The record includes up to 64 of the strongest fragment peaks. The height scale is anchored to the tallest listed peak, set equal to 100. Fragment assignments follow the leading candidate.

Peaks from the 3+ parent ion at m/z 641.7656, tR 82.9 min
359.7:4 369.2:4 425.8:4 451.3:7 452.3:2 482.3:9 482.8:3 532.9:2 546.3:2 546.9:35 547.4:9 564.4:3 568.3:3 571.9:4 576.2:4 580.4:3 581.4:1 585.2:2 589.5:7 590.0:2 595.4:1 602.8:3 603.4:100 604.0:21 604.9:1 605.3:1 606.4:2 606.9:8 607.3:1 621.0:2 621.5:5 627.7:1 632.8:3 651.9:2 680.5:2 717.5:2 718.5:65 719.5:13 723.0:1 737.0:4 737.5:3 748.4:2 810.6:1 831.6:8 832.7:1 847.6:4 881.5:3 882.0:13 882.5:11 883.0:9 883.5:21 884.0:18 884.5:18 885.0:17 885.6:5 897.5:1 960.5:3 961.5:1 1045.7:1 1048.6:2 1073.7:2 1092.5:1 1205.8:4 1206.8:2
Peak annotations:
603.4 → b5²⁺ or y3-H2O
718.5 → y4
546.9 → b4²⁺
719.5 → y4+i
482.3 → b3²⁺
831.6 → y5
451.3 → y1
621.5 → y3
1205.8 → b5
737.0 → b8²⁺
359.7 → y4²⁺
564.4 → y2
960.5 → y6
680.5 → b7²⁺
1073.7 → y7
1206.8 → b5+i
452.3 → y1+i
961.5 → y6+i
832.7 → y5+i
Top hit: [+304.2071]-K[+304.2071]ILEIPGLK[+304.2071] - 99%
Intensity explained: 54%
Bonds covered: 7 of 8
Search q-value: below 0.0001
Precursor neutral mass: 1922.275 Da
Residues the ladder does not order: K1-I2

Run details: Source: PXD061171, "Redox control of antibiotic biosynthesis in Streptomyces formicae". The analysed material came from Streptomyces formicae. Conditions of this sample: material: whole-cell biomass; medium: SFM agar; time: 5 days growth. Digestion protease: trypsin. Note that the data were acquired on Orbitrap Eclipse with CID fragmentation. Fragment tolerance: 0.5 m/z.